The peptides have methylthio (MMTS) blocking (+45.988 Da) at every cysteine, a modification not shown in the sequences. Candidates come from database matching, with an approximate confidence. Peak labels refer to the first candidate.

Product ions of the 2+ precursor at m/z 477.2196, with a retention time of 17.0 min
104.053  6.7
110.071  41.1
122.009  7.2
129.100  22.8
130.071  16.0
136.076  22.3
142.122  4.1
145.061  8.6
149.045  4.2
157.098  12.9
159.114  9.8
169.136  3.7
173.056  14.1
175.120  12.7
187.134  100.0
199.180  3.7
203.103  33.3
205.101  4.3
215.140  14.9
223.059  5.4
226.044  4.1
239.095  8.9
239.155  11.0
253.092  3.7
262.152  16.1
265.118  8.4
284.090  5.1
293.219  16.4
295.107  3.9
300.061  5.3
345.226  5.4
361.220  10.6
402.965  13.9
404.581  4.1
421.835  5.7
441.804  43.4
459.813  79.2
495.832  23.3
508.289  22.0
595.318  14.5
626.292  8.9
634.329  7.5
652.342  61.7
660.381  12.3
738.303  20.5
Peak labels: y1 (175.12) | y2 (262.15) | y3 (361.22) | y4 (508.29) | y5 (595.32) | y6 (652.34) | b2 (173.06) | y6-H2O (634.33) | b3-H2O (284.09) | a2 (145.06)
Peptide: DGEGSFVSR (confident)
PTMs: none
Formula: C39H60N12O16
Explained intensity: 23%
Backbone bonds with an ion: 7 of 8
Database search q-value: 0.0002
Neutral mass: 952.425 Da
Stretches of unproven order: D1-G2

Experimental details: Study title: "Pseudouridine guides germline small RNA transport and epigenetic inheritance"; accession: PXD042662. In terms of species, the sample is from Arabidopsis thaliana. The sample: extract: anti-GFP immunoprecipitation. The proteins underwent trypsin digestion. The peptides were measured on Orbitrap Exploris 480.